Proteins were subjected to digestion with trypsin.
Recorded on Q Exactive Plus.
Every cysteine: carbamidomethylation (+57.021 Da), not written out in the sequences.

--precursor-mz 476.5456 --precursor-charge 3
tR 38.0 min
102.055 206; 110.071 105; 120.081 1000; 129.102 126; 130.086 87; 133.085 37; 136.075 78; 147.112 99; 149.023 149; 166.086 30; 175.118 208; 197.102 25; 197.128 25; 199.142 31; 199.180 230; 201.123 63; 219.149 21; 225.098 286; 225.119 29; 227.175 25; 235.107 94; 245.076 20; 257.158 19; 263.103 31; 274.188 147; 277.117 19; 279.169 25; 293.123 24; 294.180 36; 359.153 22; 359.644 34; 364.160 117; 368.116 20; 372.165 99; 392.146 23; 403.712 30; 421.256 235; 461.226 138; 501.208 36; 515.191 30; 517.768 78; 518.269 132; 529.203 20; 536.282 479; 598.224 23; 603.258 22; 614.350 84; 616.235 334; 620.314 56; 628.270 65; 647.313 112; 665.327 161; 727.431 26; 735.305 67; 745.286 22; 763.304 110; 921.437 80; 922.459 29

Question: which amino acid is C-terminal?
Arginine (R).

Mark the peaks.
{"Imm-E": 102.055, "Imm-H": 110.071, "Imm-F": 120.081, "y1": 175.118, "a2": 197.102, "b2": 225.098, "internal DF-CO": 235.107, "internal ED": 245.076, "y2-NH3": 257.158, "internal DF": 263.103, "y2": 274.188, "internal FE": 277.117, "b3": 372.165, "internal FED": 392.146, "y3": 421.256, "b4": 501.208, "y4-H2O": 518.269, "internal HFED": 529.203, "y4": 536.282, "b5-H2O": 598.224, "b5": 616.235, "y5-H2O": 647.313, "y5": 665.327, "a6": 735.305, "b6-H2O": 745.286, "b6": 763.304}

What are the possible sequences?
SHFEDFEDFVR
Conf.: 99%

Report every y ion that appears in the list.
y1, y2, y3, y4 and y5.

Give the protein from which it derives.
Pre-mRNA-processing factor 39 (NEZAVI_LOCUS9038, A0A9P0HD92), residues 417 to 427.